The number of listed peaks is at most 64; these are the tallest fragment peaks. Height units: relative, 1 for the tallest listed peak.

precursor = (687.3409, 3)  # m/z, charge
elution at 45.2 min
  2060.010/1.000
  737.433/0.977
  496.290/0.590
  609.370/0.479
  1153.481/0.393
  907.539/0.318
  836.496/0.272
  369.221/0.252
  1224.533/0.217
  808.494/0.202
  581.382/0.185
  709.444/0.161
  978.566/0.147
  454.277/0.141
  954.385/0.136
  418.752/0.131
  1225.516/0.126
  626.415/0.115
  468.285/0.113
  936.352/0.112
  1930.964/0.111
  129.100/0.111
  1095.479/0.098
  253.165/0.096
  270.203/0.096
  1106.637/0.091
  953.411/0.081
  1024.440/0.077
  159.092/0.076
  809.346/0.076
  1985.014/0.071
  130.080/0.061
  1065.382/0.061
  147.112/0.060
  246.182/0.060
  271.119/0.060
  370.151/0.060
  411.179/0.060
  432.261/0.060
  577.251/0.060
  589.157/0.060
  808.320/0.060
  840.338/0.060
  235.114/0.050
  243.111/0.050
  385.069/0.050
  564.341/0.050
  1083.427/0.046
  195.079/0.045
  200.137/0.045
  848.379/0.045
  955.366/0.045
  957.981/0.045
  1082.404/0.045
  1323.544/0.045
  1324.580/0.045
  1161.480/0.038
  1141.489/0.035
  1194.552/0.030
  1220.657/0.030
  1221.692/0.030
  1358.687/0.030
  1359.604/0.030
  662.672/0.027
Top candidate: LRPEIQVAAQNC[+305.0682]WVK 90%
Modified residues: glutathionylation on C12 | Elemental formula: C88H142N26O27S2 | Theoretical neutral mass: 2058.9979 Da | Share of listed intensity explained: 68% | Cleavages seen: 11 of 14 | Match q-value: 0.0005 | Measured neutral mass: 2059.001 Da
Peaks accounted for: 147.112: y1 | 246.182: y2 | 432.261: y3 | 840.338: y4 | 954.385: y5 | 1153.481: y7 | 577.251: y7++ | 1224.533: y8 | 496.290: b4 | 609.370: b5 | 737.433: b6 | 369.221: b6++ | 836.496: b7 | 418.752: b7++ | 907.539: b8 | 454.277: b8++ | 978.566: b9 | 1106.637: b10 | 1220.657: b11 | 253.165: b2-NH3 | 581.382: a5 | 2060.010: precursor | 243.111: internal QN | 159.092: W immonium

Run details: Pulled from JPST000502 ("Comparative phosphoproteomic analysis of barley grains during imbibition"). Digest: trypsin. MS instrument: TripleTOF 5600.